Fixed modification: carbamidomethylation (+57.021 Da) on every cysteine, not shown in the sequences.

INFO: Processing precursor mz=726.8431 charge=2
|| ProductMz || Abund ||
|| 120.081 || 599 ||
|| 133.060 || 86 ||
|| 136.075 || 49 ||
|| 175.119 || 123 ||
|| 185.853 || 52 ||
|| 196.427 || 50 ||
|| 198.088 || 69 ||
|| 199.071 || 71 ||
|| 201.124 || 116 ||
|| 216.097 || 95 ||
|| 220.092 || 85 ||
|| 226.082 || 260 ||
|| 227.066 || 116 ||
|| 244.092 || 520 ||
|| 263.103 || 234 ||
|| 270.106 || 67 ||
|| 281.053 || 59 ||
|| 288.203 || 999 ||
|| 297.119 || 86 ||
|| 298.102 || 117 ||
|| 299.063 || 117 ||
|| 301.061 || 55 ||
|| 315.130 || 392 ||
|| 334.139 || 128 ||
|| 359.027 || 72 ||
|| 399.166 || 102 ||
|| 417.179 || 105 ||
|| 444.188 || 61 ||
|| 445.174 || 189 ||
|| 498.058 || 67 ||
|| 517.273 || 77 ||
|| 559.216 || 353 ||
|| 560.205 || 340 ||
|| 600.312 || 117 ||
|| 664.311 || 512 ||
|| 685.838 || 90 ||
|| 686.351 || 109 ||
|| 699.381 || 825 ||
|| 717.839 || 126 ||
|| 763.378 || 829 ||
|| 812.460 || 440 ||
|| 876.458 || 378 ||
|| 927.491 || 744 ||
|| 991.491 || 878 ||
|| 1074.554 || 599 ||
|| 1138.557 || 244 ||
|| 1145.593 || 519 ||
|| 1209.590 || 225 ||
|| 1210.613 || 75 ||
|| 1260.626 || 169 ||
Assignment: QDAFDIVM[Oxidation]NDIR [near certain]
Mods: oxidation on M8
Chemical formula: C61H97N17O22S
Monoisotopic mass: 1451.6715 Da
Precursor error: +0.1 ppm
Precursor neutral mass: 1451.672 Da
Order taken from the database: Q1-D2, N9-D10
Assignments: 120.081 imm F, 175.119 y1+, 216.097 a2+, 226.082 b2-H2O+, 227.066 b2-NH3+, 244.092 b2+, 263.103 int FD, 288.203 y2+, 297.119 b3-H2O+, 298.102 b3-NH3+, 315.130 b3+, 334.139 int DAF, 444.188 b4-H2O+, 445.174 b4-NH3+, 517.273 y4+, 559.216 b5-H2O+, 560.205 b5-NH3+, 600.312 y5-CH4SO+, 664.311 y5+, 699.381 y6-CH4SO+, 717.839 p-H2O++, 763.378 y6+, 812.460 y7-CH4SO+, 876.458 y7+, 927.491 y8-CH4SO+, 991.491 y8+, 1074.554 y9-CH4SO+, 1138.557 y9+, 1145.593 y10-CH4SO+, 1209.590 y10+, 1260.626 y11-CH4SO+

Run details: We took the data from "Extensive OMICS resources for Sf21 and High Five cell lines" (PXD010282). Organisms in this study: Spodoptera frugiperda and Trichoplusia ni. Sample details: strain: High Five; material: cells; extract: tryptic peptides, high pH reversed-phase prefractionated; method: MaxQuant Andromeda peak list, HCD FTMS. Protein digestion was performed with trypsin. The software merged each recognised isotope cluster into one peak at charge 1.